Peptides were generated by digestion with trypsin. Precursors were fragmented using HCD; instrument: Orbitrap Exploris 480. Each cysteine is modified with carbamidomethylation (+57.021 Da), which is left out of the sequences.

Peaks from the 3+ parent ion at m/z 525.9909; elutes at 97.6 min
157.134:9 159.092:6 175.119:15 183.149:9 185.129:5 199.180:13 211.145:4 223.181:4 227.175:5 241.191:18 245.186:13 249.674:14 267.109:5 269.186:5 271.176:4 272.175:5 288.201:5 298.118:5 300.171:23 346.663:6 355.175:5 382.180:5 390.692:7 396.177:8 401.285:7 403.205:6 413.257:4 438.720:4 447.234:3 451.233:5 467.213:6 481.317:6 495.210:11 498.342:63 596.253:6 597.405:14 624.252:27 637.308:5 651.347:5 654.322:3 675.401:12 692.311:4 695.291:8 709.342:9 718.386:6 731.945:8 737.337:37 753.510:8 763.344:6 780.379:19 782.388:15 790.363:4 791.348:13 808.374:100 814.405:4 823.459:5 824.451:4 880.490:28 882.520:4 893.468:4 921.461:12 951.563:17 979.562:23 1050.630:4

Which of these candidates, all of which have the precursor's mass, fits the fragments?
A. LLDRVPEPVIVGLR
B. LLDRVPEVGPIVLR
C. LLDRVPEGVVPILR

Answer: C (LLDRVPEGVVPILR). b and y ions matched to peaks: 7 for A, 9 for B and 13 for C.

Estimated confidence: very high
Annotation: 175.119 -> y1 | 288.201 -> y2 | 401.285 -> y3 | 498.342 -> y4 | 249.674 -> y4++ | 597.405 -> y5 | 753.510 -> y7 | 675.401 -> y12++ | 731.945 -> y13++ | 227.175 -> b2 | 823.459 -> b7 | 880.490 -> b8 | 979.562 -> b9 | 271.176 -> y2-NH3 | 481.317 -> y4-NH3 | 199.180 -> a2 | 951.563 -> a9